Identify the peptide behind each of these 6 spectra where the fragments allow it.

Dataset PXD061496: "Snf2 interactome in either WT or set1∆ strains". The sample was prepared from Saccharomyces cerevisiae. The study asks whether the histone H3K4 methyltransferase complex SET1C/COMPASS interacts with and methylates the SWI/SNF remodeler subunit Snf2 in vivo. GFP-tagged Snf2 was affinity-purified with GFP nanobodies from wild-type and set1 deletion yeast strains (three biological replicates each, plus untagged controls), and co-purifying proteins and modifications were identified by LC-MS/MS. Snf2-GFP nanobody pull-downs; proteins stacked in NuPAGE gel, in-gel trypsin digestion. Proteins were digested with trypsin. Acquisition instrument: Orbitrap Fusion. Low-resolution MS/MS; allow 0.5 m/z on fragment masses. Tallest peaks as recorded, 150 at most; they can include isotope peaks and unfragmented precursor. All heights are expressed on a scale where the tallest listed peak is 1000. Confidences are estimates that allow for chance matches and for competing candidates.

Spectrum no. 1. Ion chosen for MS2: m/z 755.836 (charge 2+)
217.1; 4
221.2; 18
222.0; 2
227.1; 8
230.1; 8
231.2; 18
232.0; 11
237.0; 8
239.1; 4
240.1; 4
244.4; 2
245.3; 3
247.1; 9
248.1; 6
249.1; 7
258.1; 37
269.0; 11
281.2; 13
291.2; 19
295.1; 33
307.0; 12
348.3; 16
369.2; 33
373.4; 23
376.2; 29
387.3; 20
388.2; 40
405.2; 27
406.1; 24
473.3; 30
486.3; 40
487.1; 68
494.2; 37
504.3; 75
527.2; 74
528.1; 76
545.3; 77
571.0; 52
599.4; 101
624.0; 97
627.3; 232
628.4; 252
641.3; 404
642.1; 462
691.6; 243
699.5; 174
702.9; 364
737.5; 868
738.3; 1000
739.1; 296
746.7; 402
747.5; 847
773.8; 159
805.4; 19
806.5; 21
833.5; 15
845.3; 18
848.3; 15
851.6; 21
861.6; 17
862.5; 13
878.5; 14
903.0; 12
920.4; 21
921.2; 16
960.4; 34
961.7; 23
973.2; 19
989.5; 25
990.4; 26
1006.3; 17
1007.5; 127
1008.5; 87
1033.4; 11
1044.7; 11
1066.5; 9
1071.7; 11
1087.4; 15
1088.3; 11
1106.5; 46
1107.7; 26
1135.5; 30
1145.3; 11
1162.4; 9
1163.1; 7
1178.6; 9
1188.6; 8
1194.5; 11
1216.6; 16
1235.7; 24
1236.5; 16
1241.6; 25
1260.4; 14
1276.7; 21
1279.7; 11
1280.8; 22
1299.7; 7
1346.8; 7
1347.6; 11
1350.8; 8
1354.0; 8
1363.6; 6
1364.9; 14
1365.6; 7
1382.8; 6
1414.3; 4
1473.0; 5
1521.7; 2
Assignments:
m/z 376.2: y3 +NDK
m/z 920.4: y7
m/z 1007.5: y8 +S
m/z 1106.5: y9 +V
m/z 1235.7: y10 +E
m/z 691.6: y11++ +F
m/z 405.2: b3 +QFE
m/z 1135.5: b9
m/z 258.1: b2-H2O
m/z 388.2: b3-NH3
m/z 746.7: prec-H2O++
m/z 921.2: y7 isotope
m/z 1008.5: y8 isotope
m/z 1107.7: y9 isotope
m/z 1236.5: y10 isotope
Likeliest peptide: QFEVSDD(cam)EKNDK (weak, 55%); or QFEVSDDEK(cam)NDK (very weak, 10%); or QFEVSD(cam)DEKNDK (very weak, 5%)
Localization is not certain.

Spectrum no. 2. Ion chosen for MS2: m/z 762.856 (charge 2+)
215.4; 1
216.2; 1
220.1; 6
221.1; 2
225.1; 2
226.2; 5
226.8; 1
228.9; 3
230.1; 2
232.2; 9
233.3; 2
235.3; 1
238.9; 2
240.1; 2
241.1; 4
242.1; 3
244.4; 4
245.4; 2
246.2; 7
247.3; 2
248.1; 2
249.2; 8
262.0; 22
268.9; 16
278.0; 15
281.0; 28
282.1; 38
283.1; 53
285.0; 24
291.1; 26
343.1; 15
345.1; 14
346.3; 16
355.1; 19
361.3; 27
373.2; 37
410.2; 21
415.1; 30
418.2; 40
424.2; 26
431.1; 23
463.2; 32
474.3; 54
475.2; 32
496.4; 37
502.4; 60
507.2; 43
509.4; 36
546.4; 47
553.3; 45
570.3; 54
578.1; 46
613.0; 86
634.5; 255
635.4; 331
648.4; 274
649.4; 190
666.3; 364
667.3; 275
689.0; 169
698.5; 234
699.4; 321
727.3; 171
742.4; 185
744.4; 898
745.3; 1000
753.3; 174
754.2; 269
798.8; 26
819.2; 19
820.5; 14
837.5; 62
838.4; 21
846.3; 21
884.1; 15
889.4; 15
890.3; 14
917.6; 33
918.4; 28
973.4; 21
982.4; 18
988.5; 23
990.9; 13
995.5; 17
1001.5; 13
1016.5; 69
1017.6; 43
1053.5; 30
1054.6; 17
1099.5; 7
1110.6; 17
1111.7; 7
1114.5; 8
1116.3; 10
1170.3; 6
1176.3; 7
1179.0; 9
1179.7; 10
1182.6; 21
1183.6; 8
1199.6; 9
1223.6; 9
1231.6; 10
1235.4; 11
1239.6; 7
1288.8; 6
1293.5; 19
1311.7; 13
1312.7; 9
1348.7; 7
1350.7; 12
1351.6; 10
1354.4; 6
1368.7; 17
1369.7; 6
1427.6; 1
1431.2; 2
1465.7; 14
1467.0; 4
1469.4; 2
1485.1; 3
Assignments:
m/z 509.4: y4
m/z 837.5: y8
m/z 502.4: b4
m/z 846.3: b7 +E(cam)SA
m/z 917.6: b8 +A
m/z 1016.5: b9 +V
m/z 474.3: a4
m/z 988.5: a9
m/z 754.2: prec-H2O++
m/z 838.4: y8 isotope
m/z 1017.6: b9 isotope
Likeliest peptide: REESE(cam)SAAVYNGR (very weak, 30%); or RE(cam)ESESAAVYNGR (very weak, 10%)
Localization is not certain.

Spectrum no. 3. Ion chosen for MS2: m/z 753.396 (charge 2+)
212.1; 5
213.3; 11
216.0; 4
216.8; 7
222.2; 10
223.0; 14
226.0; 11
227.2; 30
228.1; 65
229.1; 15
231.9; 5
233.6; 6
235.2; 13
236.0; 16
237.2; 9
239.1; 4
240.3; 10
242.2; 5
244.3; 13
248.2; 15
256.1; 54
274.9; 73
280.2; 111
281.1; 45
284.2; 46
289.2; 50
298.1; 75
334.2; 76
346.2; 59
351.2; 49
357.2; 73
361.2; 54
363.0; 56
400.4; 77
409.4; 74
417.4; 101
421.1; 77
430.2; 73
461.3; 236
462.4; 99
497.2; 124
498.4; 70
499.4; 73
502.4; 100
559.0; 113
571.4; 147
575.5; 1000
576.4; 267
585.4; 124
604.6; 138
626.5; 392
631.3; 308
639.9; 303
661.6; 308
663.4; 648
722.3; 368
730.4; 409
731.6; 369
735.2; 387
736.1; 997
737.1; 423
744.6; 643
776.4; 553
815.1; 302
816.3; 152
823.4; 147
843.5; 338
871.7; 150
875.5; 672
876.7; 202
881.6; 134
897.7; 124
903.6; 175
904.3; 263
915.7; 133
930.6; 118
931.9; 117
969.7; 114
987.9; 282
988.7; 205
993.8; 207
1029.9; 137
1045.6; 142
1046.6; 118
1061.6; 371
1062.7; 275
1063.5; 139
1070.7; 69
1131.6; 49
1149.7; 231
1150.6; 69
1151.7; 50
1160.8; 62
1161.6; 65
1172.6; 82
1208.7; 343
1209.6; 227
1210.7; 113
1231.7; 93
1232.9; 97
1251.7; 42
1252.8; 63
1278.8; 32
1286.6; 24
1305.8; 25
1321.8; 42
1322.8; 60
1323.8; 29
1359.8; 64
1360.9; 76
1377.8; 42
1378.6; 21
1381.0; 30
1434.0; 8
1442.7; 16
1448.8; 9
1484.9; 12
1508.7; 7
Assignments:
m/z 346.2: y3 +AKK
m/z 461.3: y4 +D
m/z 663.4: y6 +SD
m/z 776.4: y7 +L
m/z 875.5: y8 +V
m/z 1061.6: y9 +E(cam)
m/z 1208.7: y10 +F
m/z 1321.8: y11 +I
m/z 661.6: y11++
m/z 298.1: b3 +SPI
m/z 631.3: b5 +FE(cam)
m/z 730.4: b6 +V
m/z 843.5: b7 +L
m/z 930.6: b8 +S
m/z 1045.6: b9 +D
m/z 1231.7: b11 +DA
m/z 1359.8: b12 +K
m/z 280.2: b3-H2O
m/z 417.4: a4
m/z 744.6: prec-H2O++
m/z 462.4: y4 isotope
m/z 876.7: y8 isotope
m/z 1046.6: b9 isotope
m/z 1062.7: y9 isotope
m/z 1209.6: y10 isotope
Likeliest peptide: SPIFE(cam)VLSDDAKK (moderate, 75%)

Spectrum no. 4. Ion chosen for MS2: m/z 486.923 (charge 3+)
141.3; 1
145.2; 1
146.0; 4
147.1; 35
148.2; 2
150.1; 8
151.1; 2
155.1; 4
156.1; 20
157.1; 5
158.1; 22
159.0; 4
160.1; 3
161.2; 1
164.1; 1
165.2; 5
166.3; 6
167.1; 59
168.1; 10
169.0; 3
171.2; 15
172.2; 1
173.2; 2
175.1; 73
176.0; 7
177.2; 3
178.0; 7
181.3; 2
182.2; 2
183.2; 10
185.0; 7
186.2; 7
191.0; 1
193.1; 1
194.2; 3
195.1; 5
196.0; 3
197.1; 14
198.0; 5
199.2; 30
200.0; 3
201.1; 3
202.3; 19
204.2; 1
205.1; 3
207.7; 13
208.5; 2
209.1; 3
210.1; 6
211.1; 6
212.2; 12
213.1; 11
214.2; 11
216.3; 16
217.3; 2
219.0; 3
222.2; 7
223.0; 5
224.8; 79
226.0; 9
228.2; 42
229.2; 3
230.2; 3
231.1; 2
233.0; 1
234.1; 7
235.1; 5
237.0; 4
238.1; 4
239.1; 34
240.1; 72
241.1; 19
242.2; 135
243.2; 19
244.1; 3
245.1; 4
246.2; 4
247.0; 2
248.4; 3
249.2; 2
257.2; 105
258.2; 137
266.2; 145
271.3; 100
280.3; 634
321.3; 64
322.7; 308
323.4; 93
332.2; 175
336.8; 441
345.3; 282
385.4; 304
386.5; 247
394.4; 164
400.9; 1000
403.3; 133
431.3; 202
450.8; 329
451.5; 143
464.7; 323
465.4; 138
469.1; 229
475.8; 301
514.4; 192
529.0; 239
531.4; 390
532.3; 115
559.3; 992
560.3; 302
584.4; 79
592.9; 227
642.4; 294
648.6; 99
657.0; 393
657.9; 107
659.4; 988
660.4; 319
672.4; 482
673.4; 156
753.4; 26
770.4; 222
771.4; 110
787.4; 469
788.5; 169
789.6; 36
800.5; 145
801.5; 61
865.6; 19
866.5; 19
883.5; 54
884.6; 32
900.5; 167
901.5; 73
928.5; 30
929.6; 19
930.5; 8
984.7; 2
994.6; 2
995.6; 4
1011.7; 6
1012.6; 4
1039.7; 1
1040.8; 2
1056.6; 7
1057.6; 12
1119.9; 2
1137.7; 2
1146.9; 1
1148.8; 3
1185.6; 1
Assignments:
m/z 147.1: y1 +K
m/z 403.3: y3 +QQ
m/z 531.4: y4 +Q
m/z 266.2: y4++
m/z 659.4: y5 +Q
m/z 787.4: y6 +Q
m/z 394.4: y6++
m/z 900.5: y7 +I
m/z 450.8: y7++
m/z 332.2: b2 +(cam)-HH
m/z 431.3: b3 +V
m/z 559.3: b4 +Q
m/z 280.3: b4++
m/z 672.4: b5 +I
m/z 336.8: b5++
m/z 800.5: b6 +Q
m/z 400.9: b6++
m/z 928.5: b7 +Q
m/z 464.7: b7++
m/z 529.0: b8++ +Q
m/z 592.9: b9++ +Q
m/z 657.0: b10++ +Q
m/z 257.2: y2-H2O
m/z 258.2: y2-NH3
m/z 642.4: y5-NH3
m/z 321.3: y5-H2O++
m/z 770.4: y6-NH3
m/z 883.5: y7-NH3
m/z 167.1: a1
m/z 532.3: y4 isotope
m/z 560.3: b4 isotope
m/z 660.4: y5 isotope
m/z 673.4: b5 isotope
m/z 771.4: y6-NH3 isotope
m/z 788.5: y6 isotope
m/z 801.5: b6 isotope
m/z 884.6: y7-NH3 isotope
m/z 901.5: y7 isotope
m/z 929.6: b7 isotope
Likeliest peptide: (cam)-HHVQIQQQQQK (weak, 50%); or HH(cam)VQIQQQQQK (very weak, 15%); or H(cam)HVQIQQQQQK (very weak, 10%)
Localization is not certain.

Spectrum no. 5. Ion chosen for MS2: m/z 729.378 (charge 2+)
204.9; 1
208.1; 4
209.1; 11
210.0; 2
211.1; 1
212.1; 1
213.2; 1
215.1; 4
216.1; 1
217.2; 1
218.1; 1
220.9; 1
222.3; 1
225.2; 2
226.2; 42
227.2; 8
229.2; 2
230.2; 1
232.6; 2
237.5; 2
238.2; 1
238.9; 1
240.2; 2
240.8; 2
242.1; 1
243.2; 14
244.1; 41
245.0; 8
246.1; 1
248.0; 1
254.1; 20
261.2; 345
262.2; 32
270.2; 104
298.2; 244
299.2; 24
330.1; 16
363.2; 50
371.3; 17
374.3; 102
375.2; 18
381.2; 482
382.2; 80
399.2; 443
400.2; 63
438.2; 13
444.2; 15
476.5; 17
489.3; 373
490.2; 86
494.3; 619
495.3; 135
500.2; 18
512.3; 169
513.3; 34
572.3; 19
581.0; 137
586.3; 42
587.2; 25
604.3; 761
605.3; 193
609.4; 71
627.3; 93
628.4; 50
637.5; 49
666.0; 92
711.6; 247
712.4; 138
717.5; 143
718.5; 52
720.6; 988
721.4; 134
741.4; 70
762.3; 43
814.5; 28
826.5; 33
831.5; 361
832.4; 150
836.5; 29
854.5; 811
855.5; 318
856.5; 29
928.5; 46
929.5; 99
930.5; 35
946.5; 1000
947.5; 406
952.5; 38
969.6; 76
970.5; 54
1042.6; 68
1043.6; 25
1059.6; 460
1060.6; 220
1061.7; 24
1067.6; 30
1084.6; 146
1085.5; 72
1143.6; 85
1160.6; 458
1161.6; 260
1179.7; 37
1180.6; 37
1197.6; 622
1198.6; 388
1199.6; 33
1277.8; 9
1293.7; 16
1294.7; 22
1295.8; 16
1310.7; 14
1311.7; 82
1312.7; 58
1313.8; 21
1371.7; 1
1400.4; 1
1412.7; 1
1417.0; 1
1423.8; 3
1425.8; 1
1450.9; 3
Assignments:
m/z 261.2: y2 +NK
m/z 374.3: y3 +I
m/z 489.3: y4 +D
m/z 604.3: y5 +D
m/z 717.5: y6 +I
m/z 831.5: y7 +N
m/z 946.5: y8 +D
m/z 1059.6: y9 +L
m/z 1160.6: y10 +T
m/z 581.0: y10++
m/z 637.5: y11++ +L
m/z 666.0: y12++ +G
m/z 298.2: b3 +(fo)-VGL
m/z 399.2: b4 +T
m/z 512.3: b5 +L
m/z 627.3: b6 +D
m/z 741.4: b7 +N
m/z 854.5: b8 +I
m/z 969.6: b9 +D
m/z 1084.6: b10 +D
m/z 1197.6: b11 +I
m/z 1311.7: b12 +N
m/z 244.1: y2-NH3
m/z 586.3: y5-H2O
m/z 814.5: y7-NH3
m/z 928.5: y8-H2O
m/z 929.5: y8-NH3
m/z 1042.6: y9-NH3
m/z 1143.6: y10-NH3
m/z 381.2: b4-H2O
m/z 494.3: b5-H2O
m/z 609.4: b6-H2O
m/z 836.5: b8-H2O
m/z 952.5: b9-NH3
m/z 1067.6: b10-NH3
m/z 1179.7: b11-H2O
m/z 1180.6: b11-NH3
m/z 1294.7: b12-NH3
m/z 270.2: a3
m/z 826.5: a8
m/z 720.6: prec-H2O++
m/z 375.2: y3 isotope
m/z 400.2: b4 isotope
m/z 490.2: y4 isotope
m/z 495.3: b5-H2O isotope
m/z 513.3: b5 isotope
m/z 605.3: y5 isotope
m/z 628.4: b6 isotope
m/z 718.5: y6 isotope
m/z 832.4: y7 isotope
m/z 855.5: b8 isotope
m/z 930.5: y8-NH3 isotope
m/z 947.5: y8 isotope
m/z 970.5: b9 isotope
m/z 1043.6: y9-NH3 isotope
m/z 1060.6: y9 isotope
m/z 1085.5: b10 isotope
m/z 1161.6: y10 isotope
m/z 1198.6: b11 isotope
m/z 1295.8: b12-NH3 isotope
Likeliest peptide: (fo)-VGLTLDNIDDINK (strong, 90%)
Backbone bonds with an ion: 12 of 12; Order not fixed by the main ion series: none

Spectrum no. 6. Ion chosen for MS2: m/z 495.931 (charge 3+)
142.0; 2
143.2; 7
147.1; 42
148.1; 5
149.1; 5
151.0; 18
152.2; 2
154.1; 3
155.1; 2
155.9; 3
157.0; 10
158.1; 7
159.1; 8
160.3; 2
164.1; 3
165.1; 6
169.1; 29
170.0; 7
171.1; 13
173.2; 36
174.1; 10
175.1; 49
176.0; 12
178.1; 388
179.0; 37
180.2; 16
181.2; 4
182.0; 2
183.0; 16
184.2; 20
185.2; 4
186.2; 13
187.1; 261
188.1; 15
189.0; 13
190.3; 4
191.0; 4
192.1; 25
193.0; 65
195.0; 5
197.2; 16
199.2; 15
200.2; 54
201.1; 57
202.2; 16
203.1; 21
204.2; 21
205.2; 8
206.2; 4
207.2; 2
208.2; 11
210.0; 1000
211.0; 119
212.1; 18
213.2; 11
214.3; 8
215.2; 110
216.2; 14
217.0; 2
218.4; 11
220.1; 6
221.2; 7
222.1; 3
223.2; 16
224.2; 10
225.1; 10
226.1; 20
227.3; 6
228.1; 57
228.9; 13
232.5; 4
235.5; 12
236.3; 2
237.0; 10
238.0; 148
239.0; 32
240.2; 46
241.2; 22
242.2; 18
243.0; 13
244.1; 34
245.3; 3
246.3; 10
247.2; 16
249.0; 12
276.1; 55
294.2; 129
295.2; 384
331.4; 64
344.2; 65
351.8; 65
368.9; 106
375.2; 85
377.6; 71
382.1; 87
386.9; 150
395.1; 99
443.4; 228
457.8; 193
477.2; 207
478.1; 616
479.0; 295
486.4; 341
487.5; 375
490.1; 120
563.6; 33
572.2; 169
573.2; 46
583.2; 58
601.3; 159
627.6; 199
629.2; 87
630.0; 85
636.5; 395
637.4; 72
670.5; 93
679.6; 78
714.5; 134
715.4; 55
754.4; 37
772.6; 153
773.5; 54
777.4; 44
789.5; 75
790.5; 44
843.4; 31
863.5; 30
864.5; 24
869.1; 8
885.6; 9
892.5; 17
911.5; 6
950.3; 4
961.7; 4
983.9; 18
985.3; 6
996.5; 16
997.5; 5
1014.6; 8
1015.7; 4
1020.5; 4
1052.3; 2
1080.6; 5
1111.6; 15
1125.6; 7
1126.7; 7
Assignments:
m/z 147.1: y1 +K
m/z 276.1: y2 +E
m/z 375.2: y3 +V
m/z 772.6: y6 +PD(cam)K
m/z 386.9: y6++
m/z 443.4: y7++ +L
m/z 572.2: y9++ +KE
m/z 636.5: y10++ +E
m/z 457.8: y11+++ +V
m/z 215.2: b2 +DV
m/z 344.2: b3 +E
m/z 601.3: b5 +KE
m/z 714.5: b6 +L
m/z 670.5: b11++
m/z 486.4: y4-NH3
m/z 627.6: y10-H2O++
m/z 187.1: a2
m/z 490.1: prec-H2O+++
m/z 715.4: b6 isotope
m/z 773.5: y6 isotope
Likeliest peptide: DVEKELPD(cam)KVEK (moderate, 65%); or DVEKELPDK(cam)VEK (very weak, 5%)
Localization is not certain.